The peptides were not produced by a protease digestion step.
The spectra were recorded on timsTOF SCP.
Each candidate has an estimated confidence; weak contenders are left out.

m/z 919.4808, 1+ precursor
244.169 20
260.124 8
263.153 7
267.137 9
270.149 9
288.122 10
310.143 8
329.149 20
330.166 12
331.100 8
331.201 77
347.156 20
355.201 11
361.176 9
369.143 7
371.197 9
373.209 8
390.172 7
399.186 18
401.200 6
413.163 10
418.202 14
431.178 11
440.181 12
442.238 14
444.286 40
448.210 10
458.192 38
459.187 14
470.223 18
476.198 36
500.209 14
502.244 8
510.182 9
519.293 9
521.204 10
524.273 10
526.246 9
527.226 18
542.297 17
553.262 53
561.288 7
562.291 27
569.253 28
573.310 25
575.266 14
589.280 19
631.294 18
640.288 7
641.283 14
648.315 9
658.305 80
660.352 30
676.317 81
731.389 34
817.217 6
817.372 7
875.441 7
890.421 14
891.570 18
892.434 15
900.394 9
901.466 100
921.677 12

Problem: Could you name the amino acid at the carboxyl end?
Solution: Lysine, symbol K.

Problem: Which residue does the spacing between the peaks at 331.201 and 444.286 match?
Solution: Peak-to-peak difference 113.085; matches leucine or isoleucine (L/I), residue mass 113.084.

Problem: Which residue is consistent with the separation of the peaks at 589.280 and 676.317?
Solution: The residue mass of serine (S) is 87.032, which matches the gap of 87.037.

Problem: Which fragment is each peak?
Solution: 244.169 -> y2 +PK, 331.201 -> y3 +S, 444.286 -> y4 +L, 573.310 -> y5 +E, 660.352 -> y6 +S, 731.389 -> y7 +A, 260.124 -> b3 +STA, 347.156 -> b4 +S, 476.198 -> b5 +E, 589.280 -> b6 +L, 676.317 -> b7 +S, 329.149 -> b4-H2O, 458.192 -> b5-H2O, 658.305 -> b7-H2O, 448.210 -> a5, 561.288 -> a6, 648.315 -> a7, 901.466 -> p-H2O, 288.122 -> int(ASE), 330.166 -> int(SEL), 401.200 -> int(ASEL), 459.187 -> b5-H2O isotope

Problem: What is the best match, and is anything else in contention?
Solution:
  STASELSPK, probability 99%